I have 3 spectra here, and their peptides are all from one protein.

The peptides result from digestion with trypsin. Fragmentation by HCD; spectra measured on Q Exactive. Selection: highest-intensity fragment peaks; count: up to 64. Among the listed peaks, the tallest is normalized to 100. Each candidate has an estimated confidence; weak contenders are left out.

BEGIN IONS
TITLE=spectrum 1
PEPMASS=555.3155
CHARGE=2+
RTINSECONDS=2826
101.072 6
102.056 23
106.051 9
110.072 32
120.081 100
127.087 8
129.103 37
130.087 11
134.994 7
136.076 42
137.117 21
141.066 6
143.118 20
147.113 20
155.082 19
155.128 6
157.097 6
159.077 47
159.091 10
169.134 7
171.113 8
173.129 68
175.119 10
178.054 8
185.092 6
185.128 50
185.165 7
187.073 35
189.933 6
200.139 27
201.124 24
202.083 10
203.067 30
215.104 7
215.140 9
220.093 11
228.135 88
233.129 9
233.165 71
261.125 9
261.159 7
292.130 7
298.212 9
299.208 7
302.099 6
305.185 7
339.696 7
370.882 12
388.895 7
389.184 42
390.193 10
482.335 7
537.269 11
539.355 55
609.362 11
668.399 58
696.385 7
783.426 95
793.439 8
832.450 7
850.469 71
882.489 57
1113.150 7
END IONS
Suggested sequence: GGIVDEGALLR(+10.01)
Match confidence: 99%
Ion assignments:
m/z 102.06: immonium E
m/z 185.13: y(1)
m/z 200.14: a(3)
m/z 228.14: b(3)
m/z 298.21: y(2)
m/z 302.10: int DEG
m/z 482.34: y(4)
m/z 539.36: y(5)
m/z 668.40: y(6)
m/z 783.43: y(7)
m/z 882.49: y(8)

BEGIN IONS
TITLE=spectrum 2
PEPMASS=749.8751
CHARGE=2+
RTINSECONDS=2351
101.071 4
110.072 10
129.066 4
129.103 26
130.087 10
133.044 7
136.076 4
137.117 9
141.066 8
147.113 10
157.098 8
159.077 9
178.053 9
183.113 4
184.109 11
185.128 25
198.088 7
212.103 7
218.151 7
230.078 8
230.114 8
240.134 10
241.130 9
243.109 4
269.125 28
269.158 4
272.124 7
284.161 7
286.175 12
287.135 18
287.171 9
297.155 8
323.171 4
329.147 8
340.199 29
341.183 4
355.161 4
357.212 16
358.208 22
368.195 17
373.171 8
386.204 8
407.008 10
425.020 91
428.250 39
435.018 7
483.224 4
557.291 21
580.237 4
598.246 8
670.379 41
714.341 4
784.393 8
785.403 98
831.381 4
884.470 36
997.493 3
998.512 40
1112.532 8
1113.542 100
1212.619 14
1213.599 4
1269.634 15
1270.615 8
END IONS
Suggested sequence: AGTGVDNVDLEAATR(+10.01)
Match confidence: 99%
Ion assignments:
m/z 101.07: a(2)
m/z 129.07: b(2)
m/z 129.10: int GV-CO
m/z 141.07: int GT-H2O
m/z 157.10: int GV
m/z 159.08: int GT
m/z 185.13: y(1)
m/z 212.10: b(3)-H2O
m/z 230.08: int DN
m/z 230.11: b(3)
m/z 269.13: b(4)-H2O
m/z 272.12: int GVD
m/z 286.18: y(2)
m/z 287.14: b(4)
m/z 329.15: int VDN
m/z 357.21: y(3)
m/z 358.21: a(5)
m/z 368.20: b(5)-H2O
m/z 373.17: int TGVD
m/z 386.20: b(5)
m/z 428.25: y(4)
m/z 483.22: b(6)-H2O
m/z 557.29: y(5)
m/z 598.25: b(7)-NH3
m/z 670.38: y(6)
m/z 714.34: b(8)
m/z 785.40: y(7)
m/z 884.47: y(8)
m/z 998.51: y(9)
m/z 1113.54: y(10)
m/z 1212.62: y(11)
m/z 1269.63: y(12)

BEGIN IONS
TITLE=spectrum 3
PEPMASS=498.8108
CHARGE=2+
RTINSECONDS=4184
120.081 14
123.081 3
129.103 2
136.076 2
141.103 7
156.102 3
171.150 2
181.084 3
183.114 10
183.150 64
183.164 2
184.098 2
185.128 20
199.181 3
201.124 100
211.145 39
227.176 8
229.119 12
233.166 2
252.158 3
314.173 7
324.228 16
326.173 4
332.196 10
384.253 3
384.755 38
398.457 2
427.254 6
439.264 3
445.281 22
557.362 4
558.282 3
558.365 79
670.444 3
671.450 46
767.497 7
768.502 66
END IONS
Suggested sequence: DLPLLLFR(+10.01)
Match confidence: 99%
Ion assignments:
m/z 120.08: immonium F
m/z 183.15: int LP-CO
m/z 185.13: y(1)
m/z 199.18: int LL-CO
m/z 201.12: a(2)
m/z 211.15: int LP
m/z 227.18: int LL
m/z 229.12: b(2)
m/z 324.23: int LPL
m/z 326.17: b(3)
m/z 332.20: y(2)
m/z 384.76: y(6) 2+
m/z 445.28: y(3)
m/z 558.37: y(4)
m/z 671.45: y(5)
m/z 768.50: y(6)

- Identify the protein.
  D-3-phosphoglycerate dehydrogenase (PHGDH, O43175, Homo sapiens).

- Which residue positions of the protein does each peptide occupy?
  AGTGVDNVDLEAATR (76-90), GGIVDEGALLR (237-247), DLPLLLFR (462-469).

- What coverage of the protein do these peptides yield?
  6% coverage, from 34 of 533 residues.